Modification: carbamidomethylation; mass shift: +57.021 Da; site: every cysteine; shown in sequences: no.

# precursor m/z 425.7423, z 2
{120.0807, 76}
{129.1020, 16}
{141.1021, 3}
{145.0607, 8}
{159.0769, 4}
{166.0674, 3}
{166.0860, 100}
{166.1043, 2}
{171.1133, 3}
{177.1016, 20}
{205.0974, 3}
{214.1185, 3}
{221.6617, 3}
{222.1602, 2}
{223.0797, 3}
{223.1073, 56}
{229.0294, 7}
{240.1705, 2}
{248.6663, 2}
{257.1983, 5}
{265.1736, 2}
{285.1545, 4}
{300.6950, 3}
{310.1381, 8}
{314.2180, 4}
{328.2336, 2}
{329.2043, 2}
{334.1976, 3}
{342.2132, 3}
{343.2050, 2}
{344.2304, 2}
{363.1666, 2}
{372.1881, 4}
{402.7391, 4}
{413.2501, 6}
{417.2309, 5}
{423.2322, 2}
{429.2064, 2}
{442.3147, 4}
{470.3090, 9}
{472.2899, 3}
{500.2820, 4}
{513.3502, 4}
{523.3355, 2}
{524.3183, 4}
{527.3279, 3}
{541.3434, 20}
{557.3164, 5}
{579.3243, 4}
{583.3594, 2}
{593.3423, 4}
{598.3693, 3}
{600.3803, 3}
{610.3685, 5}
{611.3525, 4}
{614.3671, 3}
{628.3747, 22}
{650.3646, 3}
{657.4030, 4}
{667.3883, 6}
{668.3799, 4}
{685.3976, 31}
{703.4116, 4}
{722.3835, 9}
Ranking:
* KKGGVASGF - 99%
Modifications: none
Formula: C38H63N11O11
Precursor error: -0.9 ppm
Matched intensity: 76%
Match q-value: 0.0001
Fragment ions: 166.09 (y1) | 223.11 (y2) | 310.14 (y3) | 722.38 (y8) | 257.20 (b2) | 314.22 (b3) | 470.31 (b5) | 541.34 (b6) | 628.37 (b7) | 685.40 (b8) | 343.21 (b8^2+) | 205.10 (y2-H2O) | 363.17 (y4-H2O) | 240.17 (b2-NH3) | 523.34 (b6-H2O) | 524.32 (b6-NH3) | 610.37 (b7-H2O) | 611.35 (b7-NH3) | 667.39 (b8-H2O) | 668.38 (b8-NH3) | 334.20 (b8-H2O^2+) | 442.31 (a5) | 513.35 (a6) | 600.38 (a7) | 657.40 (a8) | 417.23 (precursor-NH3^2+) | 145.06 (SG internal) | 159.08 (AS internal) | 171.11 (VA internal) | 214.12 (GGV internal) | 285.15 (GGVA internal) | 342.21 (KGGV internal) | 120.08 (immonium F)

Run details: The biological material was derived from Homo sapiens. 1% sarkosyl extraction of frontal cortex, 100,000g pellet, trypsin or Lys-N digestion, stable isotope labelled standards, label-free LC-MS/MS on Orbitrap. The sample: material: frontal cortex; clinical group: Alzheimer's disease. Proteins were proteolysed with Lys-N. Instrument: Orbitrap Eclipse; fragmentation: HCD.